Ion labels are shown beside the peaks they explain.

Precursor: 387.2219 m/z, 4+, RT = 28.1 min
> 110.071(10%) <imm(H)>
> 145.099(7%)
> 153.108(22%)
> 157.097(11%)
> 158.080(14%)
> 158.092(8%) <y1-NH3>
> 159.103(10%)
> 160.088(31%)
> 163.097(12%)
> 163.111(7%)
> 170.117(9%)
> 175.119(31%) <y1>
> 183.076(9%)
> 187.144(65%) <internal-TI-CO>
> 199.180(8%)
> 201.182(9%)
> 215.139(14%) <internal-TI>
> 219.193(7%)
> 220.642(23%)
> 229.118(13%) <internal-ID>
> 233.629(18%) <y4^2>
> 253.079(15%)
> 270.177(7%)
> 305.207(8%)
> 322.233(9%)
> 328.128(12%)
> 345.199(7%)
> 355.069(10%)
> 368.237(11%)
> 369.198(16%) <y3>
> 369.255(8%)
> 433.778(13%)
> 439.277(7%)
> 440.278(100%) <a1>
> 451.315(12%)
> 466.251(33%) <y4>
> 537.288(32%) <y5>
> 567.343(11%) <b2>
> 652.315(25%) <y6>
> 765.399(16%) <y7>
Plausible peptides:
- (itraq8)-YVTIIDAPGHR 99%
Error: -2.1 ppm
Backbone bonds with an ion: 7 of 10
Termini: one end was not made by the enzyme

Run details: Source species: Penaeus vannamei. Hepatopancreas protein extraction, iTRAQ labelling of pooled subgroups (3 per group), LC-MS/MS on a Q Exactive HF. The sample: material: hepatopancreas; treatment: white spot syndrome virus infection; time: 12 h post infection. The proteins underwent trypsin digestion. The peptides were measured on Q Exactive HF.